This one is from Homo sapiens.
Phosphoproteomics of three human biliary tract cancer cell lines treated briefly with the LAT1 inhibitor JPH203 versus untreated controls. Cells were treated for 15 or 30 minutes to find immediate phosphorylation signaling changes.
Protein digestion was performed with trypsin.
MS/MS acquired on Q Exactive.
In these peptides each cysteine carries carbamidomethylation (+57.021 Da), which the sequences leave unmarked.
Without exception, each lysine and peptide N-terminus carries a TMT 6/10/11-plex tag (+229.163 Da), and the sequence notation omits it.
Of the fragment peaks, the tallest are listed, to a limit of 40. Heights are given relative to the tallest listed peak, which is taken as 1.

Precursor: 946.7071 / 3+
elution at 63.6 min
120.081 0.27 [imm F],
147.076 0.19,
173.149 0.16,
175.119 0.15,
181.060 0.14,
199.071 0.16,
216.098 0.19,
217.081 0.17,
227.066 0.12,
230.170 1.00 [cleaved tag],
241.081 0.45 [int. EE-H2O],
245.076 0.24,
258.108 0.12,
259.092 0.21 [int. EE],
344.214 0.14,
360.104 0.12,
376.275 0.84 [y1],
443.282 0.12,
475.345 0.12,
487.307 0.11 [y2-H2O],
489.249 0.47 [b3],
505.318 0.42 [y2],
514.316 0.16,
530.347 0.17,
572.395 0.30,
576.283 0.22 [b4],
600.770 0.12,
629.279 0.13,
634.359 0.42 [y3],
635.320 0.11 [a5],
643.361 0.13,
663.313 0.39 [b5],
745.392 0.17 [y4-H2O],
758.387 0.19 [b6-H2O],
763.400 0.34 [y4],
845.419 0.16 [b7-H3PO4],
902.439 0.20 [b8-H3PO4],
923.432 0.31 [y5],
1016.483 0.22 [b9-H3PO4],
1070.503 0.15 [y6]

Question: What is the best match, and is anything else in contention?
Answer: GSDSSLS[+79.9663]GNS[+79.9663]DGGEEFCEEEK
Certainty: fairly high, 95%
Other contenders: GSDSS[+79.9663]LSGNS[+79.9663]DGGEEFCEEEK (very low, 5%)
These differ only in where the modification sits.

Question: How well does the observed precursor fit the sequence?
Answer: Error in ppm: -1.2 (calculated m/z 946.7083).

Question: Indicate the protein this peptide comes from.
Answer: Serum response factor-binding protein 1 (SRFBP1, Q8NEF9), residues 238 to 258.